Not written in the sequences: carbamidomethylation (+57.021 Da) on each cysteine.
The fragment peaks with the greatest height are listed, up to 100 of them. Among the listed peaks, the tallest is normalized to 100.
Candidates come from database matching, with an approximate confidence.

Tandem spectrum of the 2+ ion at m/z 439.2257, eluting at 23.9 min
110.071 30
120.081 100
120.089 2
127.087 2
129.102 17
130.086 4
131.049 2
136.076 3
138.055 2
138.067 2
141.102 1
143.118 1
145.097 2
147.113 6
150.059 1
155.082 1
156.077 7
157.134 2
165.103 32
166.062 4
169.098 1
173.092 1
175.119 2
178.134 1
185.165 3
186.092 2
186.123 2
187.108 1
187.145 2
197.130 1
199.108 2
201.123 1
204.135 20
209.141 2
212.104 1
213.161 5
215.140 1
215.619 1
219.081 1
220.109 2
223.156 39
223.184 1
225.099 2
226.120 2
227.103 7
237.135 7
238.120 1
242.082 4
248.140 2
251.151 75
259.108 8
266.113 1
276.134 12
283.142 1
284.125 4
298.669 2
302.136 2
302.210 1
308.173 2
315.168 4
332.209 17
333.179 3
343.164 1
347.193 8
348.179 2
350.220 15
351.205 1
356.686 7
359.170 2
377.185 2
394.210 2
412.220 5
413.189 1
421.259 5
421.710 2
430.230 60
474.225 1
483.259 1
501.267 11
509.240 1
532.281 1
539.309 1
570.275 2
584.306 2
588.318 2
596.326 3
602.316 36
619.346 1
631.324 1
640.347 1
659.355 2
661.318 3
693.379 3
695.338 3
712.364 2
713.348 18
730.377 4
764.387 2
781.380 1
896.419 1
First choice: FQTAPEGK
Reliability: secure, 99%
Other contenders: nothing close
PTMs: none; Calculated mass: 876.4341 Da; Mass error: +3.1 ppm; Matched intensity: 51%; Organism: Danio rerio; Measured neutral mass: 876.437 Da; Order not fixed by the main ion series: none
Interpreted peaks: {"imm F": 120.081, "y1-H2O": 129.102, "y1-NH3": 130.086, "int(AP-CO)": 141.102, "int(TA-CO)": 145.097, "y1": 147.113, "int(TA-H2O)": 155.082, "int(AP)": 169.098, "int(TA)": 173.092, "y2-H2O": 186.123, "y2-NH3": 187.108, "int(PE-CO)": 199.108, "y2": 204.135, "y4++": 215.619, "int(PE)": 227.103, "a2": 248.140, "b2-NH3": 259.108, "int(PEG-H2O)": 266.113, "b2": 276.134, "int(PEG)": 284.125, "y3-H2O": 315.168, "y3": 333.179, "y7-H2O++": 356.686, "b3-H2O": 359.170, "b3": 377.185, "y4-H2O": 412.220, "y4": 430.230, "y5-H2O": 483.259, "y5": 501.267, "y6-H2O": 584.306, "y6": 602.316, "y7-H2O": 712.364, "y7-NH3": 713.348, "y7": 730.377}

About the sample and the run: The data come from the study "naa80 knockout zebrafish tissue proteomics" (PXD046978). The specimen is from Danio rerio. The sample: material: gut; genotype: wild type. The protein sample was treated with trypsin for digestion. MS2 spectra: HCD, acquired on Orbitrap Exploris 480.